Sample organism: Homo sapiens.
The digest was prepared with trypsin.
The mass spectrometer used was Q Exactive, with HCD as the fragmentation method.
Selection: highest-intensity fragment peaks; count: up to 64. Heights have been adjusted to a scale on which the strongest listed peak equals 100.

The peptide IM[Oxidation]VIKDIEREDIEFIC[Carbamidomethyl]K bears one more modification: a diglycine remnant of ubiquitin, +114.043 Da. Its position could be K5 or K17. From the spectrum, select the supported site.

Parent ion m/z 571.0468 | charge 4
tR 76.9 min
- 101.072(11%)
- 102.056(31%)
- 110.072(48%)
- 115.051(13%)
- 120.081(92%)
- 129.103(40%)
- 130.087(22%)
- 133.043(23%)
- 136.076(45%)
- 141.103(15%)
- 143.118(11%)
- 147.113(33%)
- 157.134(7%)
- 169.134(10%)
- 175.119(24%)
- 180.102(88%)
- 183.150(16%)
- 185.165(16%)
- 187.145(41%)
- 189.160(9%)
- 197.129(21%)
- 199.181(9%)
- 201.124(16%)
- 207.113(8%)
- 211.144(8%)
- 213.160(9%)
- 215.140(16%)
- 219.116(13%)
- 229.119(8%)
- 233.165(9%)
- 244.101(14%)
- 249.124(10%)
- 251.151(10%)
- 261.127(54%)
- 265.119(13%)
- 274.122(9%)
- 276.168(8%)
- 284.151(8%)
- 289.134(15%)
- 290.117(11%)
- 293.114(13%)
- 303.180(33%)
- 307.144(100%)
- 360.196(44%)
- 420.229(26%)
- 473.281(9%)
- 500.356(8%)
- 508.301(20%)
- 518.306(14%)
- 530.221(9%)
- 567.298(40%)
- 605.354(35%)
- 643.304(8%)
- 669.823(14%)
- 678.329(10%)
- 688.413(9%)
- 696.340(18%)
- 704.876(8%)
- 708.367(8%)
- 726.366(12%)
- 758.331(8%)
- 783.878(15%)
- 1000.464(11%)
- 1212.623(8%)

The peptide is IM[Oxidation]VIK[GG]DIEREDIEFIC[Carbamidomethyl]K, with the modification on K5. The site that agrees with y1 at 147.113, y2 at 307.144 and y4 at 567.298 is K5 and not K17.

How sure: high
Peak annotations:
y1: 147.113
y2: 307.144
y3: 420.229
y4: 567.298
y4(2+): 284.151
y5: 696.340
y10(2+): 669.823
y11(2+): 726.366
y12(2+): 783.878
b2: 261.127
b3: 360.196
b4: 473.281
y1-18: 129.103
y1-17: 130.087
y2-18: 289.134
y2-17: 290.117
y5-18: 678.329
b2-64: 197.129
internal-ERED: 530.221
imm(E): 102.056
imm(F): 120.081
imm(C(cam)): 133.043